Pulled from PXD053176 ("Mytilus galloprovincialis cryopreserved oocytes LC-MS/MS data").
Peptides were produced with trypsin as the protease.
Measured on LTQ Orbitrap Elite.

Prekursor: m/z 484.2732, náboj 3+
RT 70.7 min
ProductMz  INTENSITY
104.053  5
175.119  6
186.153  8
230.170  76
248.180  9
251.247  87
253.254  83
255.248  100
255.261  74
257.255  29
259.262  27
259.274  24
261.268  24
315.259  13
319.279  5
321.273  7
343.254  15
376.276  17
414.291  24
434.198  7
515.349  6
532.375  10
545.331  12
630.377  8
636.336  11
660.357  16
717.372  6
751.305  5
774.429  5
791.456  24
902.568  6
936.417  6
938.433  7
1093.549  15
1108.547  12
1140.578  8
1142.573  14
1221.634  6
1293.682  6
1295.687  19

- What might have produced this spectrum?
  [TMT6plex]-IAMDGSDRK[TMT6plex]
P(correct): 0.99
Not ruled out: nothing close

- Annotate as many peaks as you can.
  104.05 (Imm-M), 230.17 (whole tag), 315.26 (a1), 343.25 (b1), 376.28 (y1), 414.29 (b2), 515.35 (y2-17), 532.38 (y2), 545.33 (b3), 630.38 (y3-17), 660.36 (b4), 717.37 (b5), 774.43 (y5-17), 791.46 (y5)

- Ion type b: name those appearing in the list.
  b1, b2, b3, b4 and b5.

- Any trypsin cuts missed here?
  1, on the C-terminal side of R8.

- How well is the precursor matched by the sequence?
  Calculated m/z: 484.2745; error: -2.6 ppm.

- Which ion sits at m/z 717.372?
  You are looking at b5 at m/z 717.372, which corresponds to the first 5 residues (IAMDG), charge 1+.